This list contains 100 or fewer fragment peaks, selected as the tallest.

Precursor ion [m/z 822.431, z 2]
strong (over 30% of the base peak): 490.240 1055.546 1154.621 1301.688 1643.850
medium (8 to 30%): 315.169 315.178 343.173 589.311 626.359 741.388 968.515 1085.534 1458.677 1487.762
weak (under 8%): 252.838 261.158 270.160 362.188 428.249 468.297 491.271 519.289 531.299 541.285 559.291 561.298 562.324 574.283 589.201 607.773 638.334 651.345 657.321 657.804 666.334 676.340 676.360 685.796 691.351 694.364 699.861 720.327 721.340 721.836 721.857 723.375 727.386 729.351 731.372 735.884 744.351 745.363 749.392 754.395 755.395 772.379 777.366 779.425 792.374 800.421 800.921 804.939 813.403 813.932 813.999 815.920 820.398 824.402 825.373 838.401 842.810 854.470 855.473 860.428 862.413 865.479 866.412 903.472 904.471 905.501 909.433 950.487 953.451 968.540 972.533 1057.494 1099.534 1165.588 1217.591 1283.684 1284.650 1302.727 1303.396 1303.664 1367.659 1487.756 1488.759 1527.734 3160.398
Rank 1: [Carbamidomethyl]-VWFVSNIDGTHIAK - very likely
Formula: C76H114N20O21
Intensity explained: 64%
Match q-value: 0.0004
Observed mass: 1642.847 Da
Residues whose order the peaks leave open: G9-T10, I12-A13
Fragment annotation:
  1643.850 prec
  1154.621 y11
  1055.546 y10
  490.240 b3
  1301.688 y12
  315.178 a2
  741.388 y7
  1487.762 y13
  626.359 y6
  343.173 b2
  968.515 y9
  589.311 b4
  651.345 y12²⁺
  1488.759 y13 isotope
  813.932 prec-NH3²⁺
  854.470 y8
  735.884 y13-NH3²⁺
  676.340 b5
  723.375 y7-H2O
  1284.650 y12-NH3
  903.472 b7
  749.392 b13²⁺
  468.297 y4
  657.321 b11²⁺
  1283.684 y12-H2O
  772.379 b6-H2O
  950.487 y9-H2O
  1057.494 b9-H2O
  362.188 y7-H2O²⁺

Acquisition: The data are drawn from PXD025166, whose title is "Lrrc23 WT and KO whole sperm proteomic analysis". The sample analysed here came from Mus musculus. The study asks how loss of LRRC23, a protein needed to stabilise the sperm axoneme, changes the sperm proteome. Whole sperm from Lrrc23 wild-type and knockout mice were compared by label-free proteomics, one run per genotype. Experimental condition: material: sperm; genotype: wild type; extract: urea lysate, trypsin digest. The digest was prepared with trypsin. Analysis was carried out on timsTOF Pro.